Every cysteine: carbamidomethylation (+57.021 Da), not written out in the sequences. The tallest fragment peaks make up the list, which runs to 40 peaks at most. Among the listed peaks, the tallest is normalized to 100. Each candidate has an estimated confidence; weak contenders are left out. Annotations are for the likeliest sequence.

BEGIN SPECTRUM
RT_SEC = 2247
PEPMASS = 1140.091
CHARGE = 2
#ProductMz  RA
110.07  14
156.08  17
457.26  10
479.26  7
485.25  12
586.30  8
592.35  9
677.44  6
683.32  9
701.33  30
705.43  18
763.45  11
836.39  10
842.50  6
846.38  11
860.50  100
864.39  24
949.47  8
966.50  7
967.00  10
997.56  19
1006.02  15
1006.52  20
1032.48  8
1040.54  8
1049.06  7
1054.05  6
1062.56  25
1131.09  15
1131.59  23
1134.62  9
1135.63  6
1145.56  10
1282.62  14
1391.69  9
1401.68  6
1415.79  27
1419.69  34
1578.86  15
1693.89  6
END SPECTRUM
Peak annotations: y1 +H = 156.08 | y7 = 763.45 | y8 +P = 860.50 | y9 +H = 997.56 | y10 +H = 1134.62 | y13 +PAL = 1415.79 | y14 +Y = 1578.86 | y15 +D = 1693.89 | y17 2+ +HT = 966.50 | b4 = 485.25 | b5 +T = 586.30 | b6 +D = 701.33 | b7 +Y = 864.39 | b9 +PA = 1032.48 | b10 +L = 1145.56 | b11 +H = 1282.62 | b12 +H = 1419.69 | b17 2+ = 949.47 | b18 2+ +L = 1006.02 | b19 2+ +L = 1062.56 | y5-NH3 = 592.35 | b6-H2O = 683.32 | b7-H2O = 846.38 | b12-H2O = 1401.68 | b19-NH3 2+ = 1054.05 | a4 = 457.26 | a7 = 836.39 | a12 = 1391.69 | precursor-H2O 2+ = 1131.09 | precursor-NH3 2+ = 1131.59 | int. PPGVQ = 479.26 | imm. H = 110.07 | y17 2+ isotope = 967.00 | b18 2+ isotope = 1006.52
Assignment: LSFHTDYPALHHPPGVQLLH (very strong)
Modified residues: none
Chemical formula: C107H155N29O27
Calculated mass: 2278.1647 Da
Measured neutral mass: 2278.167 Da
Residues the ladder does not order: L1-F3, P8-A9, P14-Q17

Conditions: The material is from Homo sapiens. Which fragmentation method? HCD.